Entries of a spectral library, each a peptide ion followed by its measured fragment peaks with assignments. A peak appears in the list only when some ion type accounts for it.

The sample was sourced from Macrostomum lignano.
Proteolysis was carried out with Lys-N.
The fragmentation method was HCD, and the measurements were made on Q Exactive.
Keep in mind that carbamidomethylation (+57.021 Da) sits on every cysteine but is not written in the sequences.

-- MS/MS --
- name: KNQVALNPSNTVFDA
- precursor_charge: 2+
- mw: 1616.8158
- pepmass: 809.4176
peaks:
120.081 = 85 = Imm-F
198.088 = 14 = int NT-H2O
205.082 = 39 = y2
216.098 = 17 = int NT
228.135 = 12 = int QV
235.108 = 36 = int FD-CO
243.109 = 18 = int NQ
263.103 = 100 = int FD
281.125 = 19 = int NPS-H2O
299.135 = 25 = int NPS
299.172 = 11 = int QVA
342.177 = 17 = int NQV
352.151 = 36 = y3
400.183 = 31 = int PSNT
413.215 = 11 = int NQVA
453.246 = 17 = b4-NH3
470.272 = 25 = b4
499.251 = 20 = int PSNTV
541.310 = 25 = b5
575.305 = 46 = b11-H2O²⁺
584.311 = 32 = b11²⁺
637.368 = 14 = b6-NH3
654.394 = 50 = b6
751.411 = 43 = b7-NH3
768.438 = 67 = b7
850.395 = 17 = y8
952.521 = 16 = b9
1149.603 = 15 = b11-H2O
1167.615 = 12 = b11
1266.681 = 13 = b12
Assignment confidence: 0.99

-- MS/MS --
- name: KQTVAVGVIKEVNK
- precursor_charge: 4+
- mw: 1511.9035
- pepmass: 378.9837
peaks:
101.072 = 5 = Imm-Q
120.081 = 8 = b2-H2O²⁺
129.103 = 100 = y1-H2O
130.086 = 9 = y1-NH3
143.118 = 28 = int VA-CO
147.113 = 11 = y1
157.097 = 12 = int VG
171.113 = 9 = int VA
228.135 = 6 = int AVG
230.114 = 5 = int QT
240.135 = 11 = b2-NH3
242.187 = 7 = int IK
257.161 = 14 = b2
261.156 = 11 = y2
358.209 = 17 = b3
360.225 = 8 = y3
365.727 = 10 = y6²⁺
443.772 = 23 = y8²⁺
457.277 = 13 = b4
471.257 = 5 = y4-H2O
489.267 = 13 = y4
493.309 = 5 = y9²⁺
510.305 = 6 = b5-H2O
528.315 = 15 = b5
617.362 = 17 = y5
730.447 = 13 = y6
886.537 = 6 = y8
Assignment confidence: 0.99

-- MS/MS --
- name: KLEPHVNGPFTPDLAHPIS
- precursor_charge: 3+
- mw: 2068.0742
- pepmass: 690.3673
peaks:
110.072 = 100 = Imm-H
120.081 = 20 = Imm-F
155.082 = 8 = int GP
183.150 = 45 = int PI-CO
211.145 = 38 = int PI
213.088 = 14 = int PD
217.134 = 12 = int PF-CO
235.119 = 44 = int PH
245.129 = 8 = int PF
303.174 = 12 = b5²⁺
316.187 = 40 = y3
322.188 = 10 = int LAH
326.172 = 12 = int PDL
353.220 = 8 = b3-H2O
371.230 = 18 = b3
397.209 = 10 = int PDLA
409.730 = 8 = b7²⁺
425.227 = 18 = y8²⁺
435.236 = 17 = y4-H2O
438.242 = 20 = b8²⁺
453.246 = 16 = y4
486.768 = 16 = b9²⁺
505.252 = 9 = int PHVNG
506.274 = 31 = y5-H2O
534.268 = 65 = int PDLAH
605.342 = 19 = b5
637.370 = 9 = y6
704.412 = 10 = b6
752.395 = 10 = y7
849.449 = 47 = y8
875.477 = 14 = b8
950.496 = 10 = y9
Assignment confidence: 0.99

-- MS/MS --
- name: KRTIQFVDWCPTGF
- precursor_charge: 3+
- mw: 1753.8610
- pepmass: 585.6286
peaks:
120.081 = 100 = Imm-F
133.043 = 21 = Imm-C(cam)
159.077 = 5 = int TG
159.092 = 41 = Imm-W
166.087 = 75 = y1
171.113 = 22 = int PT-CO
181.097 = 11 = int PT-H2O
199.108 = 17 = int PT
219.150 = 8 = int FV-CO
223.108 = 43 = y2
238.119 = 7 = int PTG-H2O
247.145 = 4 = int FV
256.129 = 4 = int PTG
274.119 = 8 = int DW-CO
302.114 = 10 = int DW
324.156 = 6 = y3
359.138 = 4 = int CPT
362.171 = 5 = int FVD
403.198 = 9 = y4-H2O
421.208 = 17 = y4
462.144 = 5 = int DWC
494.783 = 17 = b8²⁺
587.824 = 5 = b9²⁺
627.394 = 9 = b5
667.838 = 7 = b10²⁺
774.463 = 6 = b6
873.531 = 6 = b7
988.558 = 16 = b8
1174.637 = 4 = b9
Assignment confidence: 0.99